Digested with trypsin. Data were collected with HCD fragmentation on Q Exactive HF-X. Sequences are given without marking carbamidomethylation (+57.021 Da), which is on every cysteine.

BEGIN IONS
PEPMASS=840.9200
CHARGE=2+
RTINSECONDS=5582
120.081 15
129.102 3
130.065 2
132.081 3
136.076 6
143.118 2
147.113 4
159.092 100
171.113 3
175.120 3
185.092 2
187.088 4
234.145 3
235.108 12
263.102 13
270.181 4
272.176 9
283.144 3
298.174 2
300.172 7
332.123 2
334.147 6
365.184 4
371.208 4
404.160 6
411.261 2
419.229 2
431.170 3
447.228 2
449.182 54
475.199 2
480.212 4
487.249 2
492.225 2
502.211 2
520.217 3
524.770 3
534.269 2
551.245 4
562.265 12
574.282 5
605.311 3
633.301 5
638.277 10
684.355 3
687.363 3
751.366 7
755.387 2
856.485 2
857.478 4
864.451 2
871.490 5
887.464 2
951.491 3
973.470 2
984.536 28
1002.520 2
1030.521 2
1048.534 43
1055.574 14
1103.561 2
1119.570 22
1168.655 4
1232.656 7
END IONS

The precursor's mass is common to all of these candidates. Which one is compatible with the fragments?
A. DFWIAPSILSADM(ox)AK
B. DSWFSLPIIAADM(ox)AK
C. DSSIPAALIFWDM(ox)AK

Answer: A

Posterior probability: 99%
Identified fragments:
120.081 imm(F)
129.102 y1-H2O+
147.113 y1+
159.092 imm(W)
185.092 internal-PS
235.108 a2+
263.102 b2+
272.176 internal-WI-CO
298.174 internal-PSI
300.172 internal-WI
365.184 y3+
371.208 internal-WIA
411.261 internal-PSIL
431.170 b3-H2O+
449.182 b3+
480.212 y4+
487.249 y5-CH4SO+
524.770 y10++
534.269 a4+
551.245 y5+
562.265 b4+
574.282 y6-CH4SO+
605.311 a5+
633.301 b5+
638.277 y6+
687.363 y7-CH4SO+
751.366 y7+
864.451 y8+
984.536 y10-CH4SO+
1030.521 y10-H2O+
1048.534 y10+
1055.574 y11-CH4SO+
1119.570 y11+
1168.655 y12-CH4SO+
1232.656 y12+